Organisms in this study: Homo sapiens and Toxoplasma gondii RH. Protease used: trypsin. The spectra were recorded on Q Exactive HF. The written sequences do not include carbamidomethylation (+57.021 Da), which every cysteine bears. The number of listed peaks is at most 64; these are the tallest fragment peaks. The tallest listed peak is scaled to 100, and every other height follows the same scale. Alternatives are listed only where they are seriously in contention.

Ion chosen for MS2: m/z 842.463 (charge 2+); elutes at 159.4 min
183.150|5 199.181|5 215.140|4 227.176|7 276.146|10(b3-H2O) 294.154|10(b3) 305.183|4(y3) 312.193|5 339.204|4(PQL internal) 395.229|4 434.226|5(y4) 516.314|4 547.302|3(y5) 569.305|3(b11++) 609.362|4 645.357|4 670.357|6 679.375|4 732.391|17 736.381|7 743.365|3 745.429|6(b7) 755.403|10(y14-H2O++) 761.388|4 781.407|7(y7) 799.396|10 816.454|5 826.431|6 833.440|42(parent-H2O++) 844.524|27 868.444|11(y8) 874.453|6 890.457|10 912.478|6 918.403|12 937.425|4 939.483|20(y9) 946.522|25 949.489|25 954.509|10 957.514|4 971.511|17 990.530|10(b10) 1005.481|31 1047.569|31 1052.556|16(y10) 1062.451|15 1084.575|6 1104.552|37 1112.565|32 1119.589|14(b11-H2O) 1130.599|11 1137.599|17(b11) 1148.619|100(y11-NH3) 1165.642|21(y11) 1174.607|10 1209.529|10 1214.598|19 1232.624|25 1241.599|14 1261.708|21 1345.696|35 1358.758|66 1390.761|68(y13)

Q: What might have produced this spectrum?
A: GVHPQLIASSFLEASK [0.99]

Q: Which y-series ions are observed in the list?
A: y3, y4, y5, y7, y8, y9, y10, y11 and y13.

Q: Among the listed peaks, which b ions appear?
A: b3, b7, b10 and b11.